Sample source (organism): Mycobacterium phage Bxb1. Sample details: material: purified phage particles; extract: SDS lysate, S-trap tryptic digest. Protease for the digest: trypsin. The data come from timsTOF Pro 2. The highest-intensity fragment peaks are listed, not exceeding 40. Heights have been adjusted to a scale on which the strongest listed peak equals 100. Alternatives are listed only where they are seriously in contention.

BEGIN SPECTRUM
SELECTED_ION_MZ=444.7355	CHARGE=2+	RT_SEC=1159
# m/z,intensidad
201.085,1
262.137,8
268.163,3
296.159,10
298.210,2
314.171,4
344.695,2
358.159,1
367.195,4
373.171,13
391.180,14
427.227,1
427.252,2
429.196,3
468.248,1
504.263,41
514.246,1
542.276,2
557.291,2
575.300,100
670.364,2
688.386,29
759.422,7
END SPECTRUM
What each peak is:
262.137,y2
391.180,y3
504.263,y4
575.300,y5
688.386,y6
344.695,y6 2+
759.422,y7
201.085,b2
314.171,b3
373.171,y3-H2O
557.291,y5-H2O
296.159,b3-H2O
367.195,b4-H2O
298.210,internal IAL
358.159,internal LED
427.252,internal IALE
429.196,internal ALED
First choice: EAIALEDK, very strong, 99%
Mods: none; Theoretical neutral mass: 887.4600 Da; Backbone bonds with an ion: 6 of 7; Species: Mycobacterium phage; Neutral mass: 887.456 Da; Order not shown by the fragments: D7-K8